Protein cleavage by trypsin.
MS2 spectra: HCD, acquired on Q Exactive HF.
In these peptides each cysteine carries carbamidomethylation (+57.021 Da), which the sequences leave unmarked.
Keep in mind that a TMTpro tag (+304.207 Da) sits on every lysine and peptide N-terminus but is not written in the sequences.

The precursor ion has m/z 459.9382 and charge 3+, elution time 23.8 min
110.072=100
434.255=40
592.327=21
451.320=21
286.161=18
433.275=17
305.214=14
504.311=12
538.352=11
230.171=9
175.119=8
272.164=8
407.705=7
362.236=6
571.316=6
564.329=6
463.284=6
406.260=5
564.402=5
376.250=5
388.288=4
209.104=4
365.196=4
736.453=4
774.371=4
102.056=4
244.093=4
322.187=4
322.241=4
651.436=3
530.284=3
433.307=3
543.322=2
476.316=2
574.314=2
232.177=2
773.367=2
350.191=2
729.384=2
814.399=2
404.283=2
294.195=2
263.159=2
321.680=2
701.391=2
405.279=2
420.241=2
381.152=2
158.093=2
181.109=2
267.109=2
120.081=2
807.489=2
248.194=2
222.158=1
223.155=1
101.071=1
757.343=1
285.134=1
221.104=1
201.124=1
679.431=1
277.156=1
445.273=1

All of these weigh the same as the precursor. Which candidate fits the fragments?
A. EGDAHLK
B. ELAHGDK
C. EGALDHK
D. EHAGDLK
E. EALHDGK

D
b and y ion matches: 5 for A, 2 for B, 2 for C, 12 for D and 2 for E.

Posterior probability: 0.99
What each peak is:
E immonium 102.056
H immonium 110.072
internal-HA-CO 181.109
internal-HA 209.104
internal-AGD 244.093
b2-H2O 2+ 277.156
b2 2+ 286.161
cleaved tag 305.214
b3 2+ 321.680
b4 2+ 350.191
internal-HAGD 381.152
a1 406.260
b5 2+ 407.705
y1-H2O 433.307
b1 434.255
y1 451.320
a2 543.322
y2 564.402
b2 571.316
y3 679.431
y4 736.453
y5 807.489
b5 814.399